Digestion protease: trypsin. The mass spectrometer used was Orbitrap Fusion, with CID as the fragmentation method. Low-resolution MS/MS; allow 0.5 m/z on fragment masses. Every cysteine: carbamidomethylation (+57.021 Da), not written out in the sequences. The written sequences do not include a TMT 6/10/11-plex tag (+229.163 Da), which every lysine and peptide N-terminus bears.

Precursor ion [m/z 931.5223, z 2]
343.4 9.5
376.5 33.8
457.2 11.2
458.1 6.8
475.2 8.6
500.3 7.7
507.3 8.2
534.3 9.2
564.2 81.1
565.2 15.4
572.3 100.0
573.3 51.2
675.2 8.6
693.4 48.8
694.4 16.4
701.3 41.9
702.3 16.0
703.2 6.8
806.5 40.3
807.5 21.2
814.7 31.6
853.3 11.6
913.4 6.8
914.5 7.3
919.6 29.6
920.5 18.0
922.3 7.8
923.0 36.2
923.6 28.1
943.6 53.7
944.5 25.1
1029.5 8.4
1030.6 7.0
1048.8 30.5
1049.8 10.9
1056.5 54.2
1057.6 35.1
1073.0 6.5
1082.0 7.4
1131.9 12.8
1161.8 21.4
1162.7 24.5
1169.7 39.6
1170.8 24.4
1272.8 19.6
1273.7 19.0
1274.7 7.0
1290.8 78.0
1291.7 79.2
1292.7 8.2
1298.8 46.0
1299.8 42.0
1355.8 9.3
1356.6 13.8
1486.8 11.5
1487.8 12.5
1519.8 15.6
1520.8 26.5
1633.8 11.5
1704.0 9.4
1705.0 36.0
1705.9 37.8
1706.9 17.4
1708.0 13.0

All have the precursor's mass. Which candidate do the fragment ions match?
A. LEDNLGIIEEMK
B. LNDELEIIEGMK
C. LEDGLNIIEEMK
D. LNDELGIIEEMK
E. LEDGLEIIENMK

It's B: LNDELEIIEGMK. The matched b and y ions number 10 for A, 22 for B, 6 for C, 14 for D and 6 for E.

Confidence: firm, 99%
Ion assignments: 343.4 (b1); 376.5 (y1); 457.2 (b2); 507.3 (y2); 564.2 (y3); 565.2 (y3 isotope); 572.3 (b3); 693.4 (y4); 694.4 (y4 isotope); 701.3 (b4); 702.3 (b4 isotope); 806.5 (y5); 807.5 (y5 isotope); 814.7 (b5); 919.6 (y6); 920.5 (y6 isotope); 923.0 (p-H2O++); 943.6 (b6); 944.5 (b6 isotope); 1048.8 (y7); 1049.8 (y7 isotope); 1056.5 (b7); 1057.6 (b7 isotope); 1161.8 (y8); 1169.7 (b8); 1170.8 (b8 isotope); 1272.8 (y9-H2O); 1273.7 (y9-H2O isotope); 1290.8 (y9); 1291.7 (y9 isotope); 1298.8 (b9); 1299.8 (b9 isotope); 1355.8 (b10); 1486.8 (b11); 1487.8 (b11 isotope); 1519.8 (y11)